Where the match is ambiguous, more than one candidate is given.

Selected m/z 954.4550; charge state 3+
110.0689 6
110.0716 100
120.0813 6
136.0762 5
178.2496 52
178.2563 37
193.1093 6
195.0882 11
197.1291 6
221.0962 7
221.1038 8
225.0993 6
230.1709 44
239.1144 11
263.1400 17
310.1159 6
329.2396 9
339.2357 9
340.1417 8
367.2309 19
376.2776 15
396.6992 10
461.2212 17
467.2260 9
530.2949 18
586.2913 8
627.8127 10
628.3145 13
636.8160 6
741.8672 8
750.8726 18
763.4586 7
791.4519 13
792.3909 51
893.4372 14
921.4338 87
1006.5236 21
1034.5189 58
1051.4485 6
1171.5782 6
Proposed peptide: (tmt)-HYFDEIHTIDIVDANGGDHGYPF 90%
Mods: a TMT 6/10/11-plex tag on the N-terminus
Chemical formula: C128[13C]4H182N31[15N]O40
Calculated mass: 2860.3296 Da
Precursor error: +4.8 ppm
Intensity explained: 77%
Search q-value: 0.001
Protein: Saccharopine dehydrogenase (Dhaf_1555, B8FP80)
Position in protein: 156-178
Cleavage: one end was not made by the enzyme
Peak annotations: 110.0716 is immonium H, 921.4338 is b5, 1034.5189 is b6, 792.3909 is b4, 230.1709 is tag ion, 1006.5236 is a6, 367.2309 is b1, 750.8726 is b10²⁺, 530.2949 is b2, 461.2212 is b5²⁺, 263.1400 is y2, 893.4372 is a5, 628.3145 is b8-H2O²⁺+i, 239.1144 is int(HT), 195.0882 is int(HG), 627.8127 is b8-H2O²⁺, 396.6992 is b4²⁺, 339.2357 is a1, 467.2260 is int(HTID), 221.1038 is int(HT-H2O), 741.8672 is b10-H2O²⁺, 586.2913 is b7²⁺, 636.8160 is b8²⁺, 120.0813 is immonium F, 310.1159 is int(GDH), 1171.5782 is b7, 136.0762 is immonium Y

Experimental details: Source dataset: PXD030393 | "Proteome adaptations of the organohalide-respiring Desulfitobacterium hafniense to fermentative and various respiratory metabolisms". The sample is from Desulfitobacterium hafniense DCB-2. The sample: strain: DCB-2; material: cells; extract: OFF-Gel peptide fraction; fraction: 01. Proteolysis: trypsin. Run on Orbitrap Fusion Lumos, fragmented with HCD.